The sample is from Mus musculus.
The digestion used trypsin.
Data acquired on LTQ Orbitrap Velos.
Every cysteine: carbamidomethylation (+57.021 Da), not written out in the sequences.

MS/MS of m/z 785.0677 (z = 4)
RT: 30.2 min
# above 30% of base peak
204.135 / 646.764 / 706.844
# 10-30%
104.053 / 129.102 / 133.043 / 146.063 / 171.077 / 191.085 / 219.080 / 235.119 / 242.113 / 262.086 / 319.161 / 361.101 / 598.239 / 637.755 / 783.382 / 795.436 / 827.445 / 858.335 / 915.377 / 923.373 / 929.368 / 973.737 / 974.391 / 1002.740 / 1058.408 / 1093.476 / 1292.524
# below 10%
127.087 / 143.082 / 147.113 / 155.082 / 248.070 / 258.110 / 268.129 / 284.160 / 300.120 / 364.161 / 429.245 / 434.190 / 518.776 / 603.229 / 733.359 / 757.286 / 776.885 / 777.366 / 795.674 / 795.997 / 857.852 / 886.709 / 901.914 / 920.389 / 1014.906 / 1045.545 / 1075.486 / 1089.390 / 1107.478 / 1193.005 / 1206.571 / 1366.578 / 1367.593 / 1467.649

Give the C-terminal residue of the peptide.
Lysine, i.e. K.

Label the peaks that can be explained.
y1+ +K (147.113); y2+ +G (204.135); y3+ +D (319.161); y4+ +D (434.190); y6+ +CY (757.286); y7+ +T (858.335); y8+ +A (929.368); y9+ +E (1058.408); y10++ +H (598.239); y11+ +P (1292.524); y11++ (646.764); y17++ (1014.906); y19++ +GK (1107.478); y21++ +GN (1193.005); y21+++ (795.674); y23+++ +CL (886.709); y24+++ +T (920.389); y25+++ +C (973.737); y26+++ +S (1002.740); b2+ +MS (219.080); b16++ (923.373); y1-H2O+ (129.102); y11-H2O++ (637.755); b3-H2O+ (361.101); a2+ (191.085); internal PH (235.119); internal SC (248.070); internal CT (262.086); internal PHE (364.161); imm M (104.053); imm C(cam) (133.043)

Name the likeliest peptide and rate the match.
MSCTCLGNGKGEFKCDPHEATCYDDGK [99%]